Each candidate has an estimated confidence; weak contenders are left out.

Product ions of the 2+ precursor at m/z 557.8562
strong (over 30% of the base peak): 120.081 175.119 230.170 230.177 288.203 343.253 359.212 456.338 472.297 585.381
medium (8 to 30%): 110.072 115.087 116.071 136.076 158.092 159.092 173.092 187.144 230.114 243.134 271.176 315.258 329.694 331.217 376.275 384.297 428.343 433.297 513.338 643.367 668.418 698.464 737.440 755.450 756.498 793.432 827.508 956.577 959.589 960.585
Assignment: [+229.1629]-ELLLELR, probability 0.98
Modifications: a TMT 6/10/11-plex tag on the N-terminus; Elemental formula: C48[13C]4H92N11[15N]O14; Calculated monoisotopic mass: 1113.6960 Da; Precursor error: +1.6 ppm; Explained intensity: 47%; Bond coverage: 6 of 6; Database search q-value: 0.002; Taxon: Homo sapiens; Order not fixed by the main ion series: none
Fragment annotation: 175.119 (y1), 288.203 (y2), 756.498 (y6), 359.212 (b1), 472.297 (b2), 585.381 (b3), 698.464 (b4), 827.508 (b5), 158.092 (y1-17), 271.176 (y2-17), 331.217 (a1), 230.170 (cleaved tag)

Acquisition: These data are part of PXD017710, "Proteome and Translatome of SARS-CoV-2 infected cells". This sample is of Homo sapiens origin. Sample details: run type: fraction series; material: cells; fraction: 4. Digestion enzyme: trypsin. MS instrument: Q Exactive HF | fragmentation: HCD.